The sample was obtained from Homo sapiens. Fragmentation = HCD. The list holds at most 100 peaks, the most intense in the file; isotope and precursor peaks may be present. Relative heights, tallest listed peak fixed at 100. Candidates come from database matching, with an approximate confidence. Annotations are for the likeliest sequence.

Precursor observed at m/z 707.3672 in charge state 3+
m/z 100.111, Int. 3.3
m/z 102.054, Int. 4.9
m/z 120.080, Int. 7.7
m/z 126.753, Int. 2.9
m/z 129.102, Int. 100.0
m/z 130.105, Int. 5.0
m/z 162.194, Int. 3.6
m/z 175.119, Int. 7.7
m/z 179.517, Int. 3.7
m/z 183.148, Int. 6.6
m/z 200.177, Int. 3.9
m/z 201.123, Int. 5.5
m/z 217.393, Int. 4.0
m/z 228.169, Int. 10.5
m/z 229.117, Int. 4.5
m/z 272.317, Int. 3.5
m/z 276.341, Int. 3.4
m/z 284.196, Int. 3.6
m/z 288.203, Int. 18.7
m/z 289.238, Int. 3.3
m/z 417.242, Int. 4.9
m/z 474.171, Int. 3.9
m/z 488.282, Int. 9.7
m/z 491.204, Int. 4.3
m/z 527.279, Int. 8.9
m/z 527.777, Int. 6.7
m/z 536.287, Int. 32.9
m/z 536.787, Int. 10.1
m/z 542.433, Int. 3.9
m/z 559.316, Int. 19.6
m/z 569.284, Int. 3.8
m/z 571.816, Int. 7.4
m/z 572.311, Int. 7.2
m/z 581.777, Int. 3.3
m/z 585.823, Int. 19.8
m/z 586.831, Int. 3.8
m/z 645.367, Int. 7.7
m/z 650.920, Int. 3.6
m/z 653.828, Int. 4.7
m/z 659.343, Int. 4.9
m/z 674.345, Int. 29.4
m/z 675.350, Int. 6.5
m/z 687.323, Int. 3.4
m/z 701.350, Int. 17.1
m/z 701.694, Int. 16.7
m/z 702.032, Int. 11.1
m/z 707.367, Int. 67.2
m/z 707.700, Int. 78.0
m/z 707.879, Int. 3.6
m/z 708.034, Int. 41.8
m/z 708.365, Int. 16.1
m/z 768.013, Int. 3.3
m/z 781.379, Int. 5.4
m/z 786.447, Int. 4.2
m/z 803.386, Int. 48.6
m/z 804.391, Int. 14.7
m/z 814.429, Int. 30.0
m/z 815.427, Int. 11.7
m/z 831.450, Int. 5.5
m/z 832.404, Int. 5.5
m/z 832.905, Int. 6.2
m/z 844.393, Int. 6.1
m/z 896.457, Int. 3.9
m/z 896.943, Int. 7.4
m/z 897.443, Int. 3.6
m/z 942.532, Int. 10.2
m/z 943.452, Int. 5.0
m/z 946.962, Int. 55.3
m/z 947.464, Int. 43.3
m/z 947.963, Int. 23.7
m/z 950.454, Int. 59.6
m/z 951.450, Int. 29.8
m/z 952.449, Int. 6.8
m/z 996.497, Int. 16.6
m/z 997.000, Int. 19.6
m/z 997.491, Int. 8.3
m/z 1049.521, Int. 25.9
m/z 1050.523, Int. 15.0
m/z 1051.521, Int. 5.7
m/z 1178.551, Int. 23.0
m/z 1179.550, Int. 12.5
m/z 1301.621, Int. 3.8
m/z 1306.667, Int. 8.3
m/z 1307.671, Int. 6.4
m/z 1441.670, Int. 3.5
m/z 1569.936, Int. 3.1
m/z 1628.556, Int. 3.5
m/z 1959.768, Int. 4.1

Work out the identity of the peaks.
175.119 → y1
288.203 → y2
417.242 → y3
488.282 → y4
559.316 → y5
674.345 → y6
803.386 → y7
950.454 → y8
1049.521 → y9
1178.551 → y10
1306.667 → y11
653.828 → y11++
832.404 → y14++
896.457 → y15++
946.962 → y16++
996.497 → y17++
228.169 → b2
701.350 → b6
814.429 → b7
942.532 → b8
536.287 → b9++
585.823 → b10++
659.343 → b11++
781.379 → b13++
527.279 → b9-H2O++
200.177 → a2
701.694 → parent-NH3+++
707.367 → parent+++
201.123 → internal VT
229.117 → internal EV
102.054 → Imm-E
120.080 → Imm-F
527.777 → b9-H2O++ isotope
536.787 → b9++ isotope
675.350 → y6 isotope
702.032 → parent-NH3+++ isotope
707.700 → parent+++ isotope
708.034 → parent+++ 2nd isotope
708.365 → parent+++ 3rd isotope
804.391 → y7 isotope
815.427 → b7 isotope
832.905 → y14++ isotope
947.464 → y16++ isotope
947.963 → y16++ 2nd isotope
951.450 → y8 isotope
952.449 → y8 2nd isotope
997.000 → y17++ isotope
1050.523 → y9 isotope
1051.521 → y9 2nd isotope
1179.550 → y10 isotope
1307.671 → y11 isotope

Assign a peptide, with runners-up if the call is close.
KVTQDELKEVFEDAAEIR (high, 99%)

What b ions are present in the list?
b2, b6, b7, b8, b9, b10, b11 and b13.

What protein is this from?
Nucleolin (NCL, P19338), residues 403 to 420.

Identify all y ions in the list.
y1, y2, y3, y4, y5, y6, y7, y8, y9, y10, y11, y14, y15, y16 and y17.